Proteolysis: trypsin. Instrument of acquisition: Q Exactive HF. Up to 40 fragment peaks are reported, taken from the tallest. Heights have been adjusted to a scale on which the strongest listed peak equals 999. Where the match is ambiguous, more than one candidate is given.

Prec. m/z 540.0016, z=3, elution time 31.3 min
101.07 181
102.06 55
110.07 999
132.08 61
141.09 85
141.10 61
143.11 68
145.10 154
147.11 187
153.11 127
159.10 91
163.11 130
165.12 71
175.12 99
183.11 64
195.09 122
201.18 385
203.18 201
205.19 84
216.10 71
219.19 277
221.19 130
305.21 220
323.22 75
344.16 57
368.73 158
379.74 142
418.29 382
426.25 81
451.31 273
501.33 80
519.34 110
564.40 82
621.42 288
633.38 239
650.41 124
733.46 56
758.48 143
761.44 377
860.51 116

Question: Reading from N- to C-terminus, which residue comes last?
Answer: The residue is lysine (K).

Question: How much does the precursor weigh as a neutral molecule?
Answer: (m/z − 1.00728) × 3 = 1616.983 Da.

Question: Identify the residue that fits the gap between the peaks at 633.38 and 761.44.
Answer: The spacing of 128.06 matches glutamine (Q), whose residue mass is 128.06.

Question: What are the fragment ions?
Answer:
101.07,immonium Q
110.07,immonium H
195.09,int(HG)
216.10,int(TN)
305.21,intact tag
379.74,y4++
418.29,b1+
451.31,y1+
501.33,b2-H2O+
519.34,b2+
564.40,y2+
621.42,y3+
633.38,b3+
758.48,y4+
761.44,b4+
860.51,b5+

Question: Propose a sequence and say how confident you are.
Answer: (itraq8)-ITNQVHGLK(itraq8)
How sure: very strong, 99%
Also possible: none